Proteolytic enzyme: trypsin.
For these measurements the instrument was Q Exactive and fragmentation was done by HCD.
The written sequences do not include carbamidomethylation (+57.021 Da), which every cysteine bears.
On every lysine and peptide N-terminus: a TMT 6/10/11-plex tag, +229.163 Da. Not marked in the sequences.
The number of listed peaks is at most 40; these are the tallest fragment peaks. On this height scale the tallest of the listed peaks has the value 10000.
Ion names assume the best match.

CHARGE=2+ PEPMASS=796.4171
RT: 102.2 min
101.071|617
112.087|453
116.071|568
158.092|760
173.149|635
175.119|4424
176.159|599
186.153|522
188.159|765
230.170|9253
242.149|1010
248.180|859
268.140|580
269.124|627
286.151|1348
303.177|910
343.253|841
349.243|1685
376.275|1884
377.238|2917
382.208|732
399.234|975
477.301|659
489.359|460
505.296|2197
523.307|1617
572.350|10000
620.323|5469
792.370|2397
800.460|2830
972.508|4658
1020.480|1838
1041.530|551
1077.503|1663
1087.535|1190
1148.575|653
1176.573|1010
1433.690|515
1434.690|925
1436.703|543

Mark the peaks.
{"y1 +R": 175.119, "y2 +Q": 303.177, "y5 +GVL": 572.350, "y7 +ID": 800.460, "y9 +GD": 972.508, "y10 +N[Deamidated]": 1087.535, "b1 +F": 377.238, "b2 +Q": 505.296, "b3 +N[Deamidated]": 620.323, "b5 +GD": 792.370, "b7 +ID": 1020.480, "b8 +G": 1077.503, "b9 +V": 1176.573, "y1-NH3": 158.092, "y2-NH3": 286.151, "y3-NH3": 399.234, "a1": 349.243, "a2": 477.301, "a9": 1148.575, "internal-LQ": 242.149, "Q immonium": 101.071, "R-NH3 immonium": 112.087, "tag ion": 230.170}

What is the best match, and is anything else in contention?
1) FQN[Deamidated]GDIDGVLQR (confidence 99%)

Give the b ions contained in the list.
b1, b2, b3, b5, b7, b8 and b9.

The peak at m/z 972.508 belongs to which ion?
mz=972.508; ion=y9; description=the last 9 residues (GDIDGVLQR), charge 1+